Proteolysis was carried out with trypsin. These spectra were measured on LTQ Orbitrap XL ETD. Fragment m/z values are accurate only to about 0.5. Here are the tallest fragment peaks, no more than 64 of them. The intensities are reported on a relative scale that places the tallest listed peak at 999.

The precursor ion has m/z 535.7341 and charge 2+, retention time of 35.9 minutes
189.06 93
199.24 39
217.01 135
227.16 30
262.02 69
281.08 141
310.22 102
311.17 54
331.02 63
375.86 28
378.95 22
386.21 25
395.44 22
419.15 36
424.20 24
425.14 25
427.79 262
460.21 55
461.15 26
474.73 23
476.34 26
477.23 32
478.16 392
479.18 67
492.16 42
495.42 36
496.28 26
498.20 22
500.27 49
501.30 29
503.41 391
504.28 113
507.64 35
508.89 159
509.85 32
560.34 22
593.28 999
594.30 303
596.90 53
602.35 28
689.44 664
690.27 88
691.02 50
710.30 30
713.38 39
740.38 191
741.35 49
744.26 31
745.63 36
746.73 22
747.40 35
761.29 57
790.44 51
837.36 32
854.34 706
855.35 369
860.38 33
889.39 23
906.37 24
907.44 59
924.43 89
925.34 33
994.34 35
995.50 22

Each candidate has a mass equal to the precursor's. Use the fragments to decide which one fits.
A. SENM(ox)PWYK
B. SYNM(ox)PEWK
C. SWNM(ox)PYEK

Best fit: A

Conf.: 99%
Peak annotations: 189.06 a2 | 217.01 b2 | 310.22 y2 | 331.02 b3 | 427.79 y6(2+) | 460.21 b4-H2O | 478.16 b4 | 496.28 y3 | 593.28 y4 | 594.30 y4+i | 740.38 y5 | 741.35 y5+i | 744.26 b6-NH3 | 761.29 b6 | 837.36 y6-NH3 | 854.34 y6 | 855.35 y6+i | 906.37 b7-H2O | 924.43 b7 | 925.34 b7+i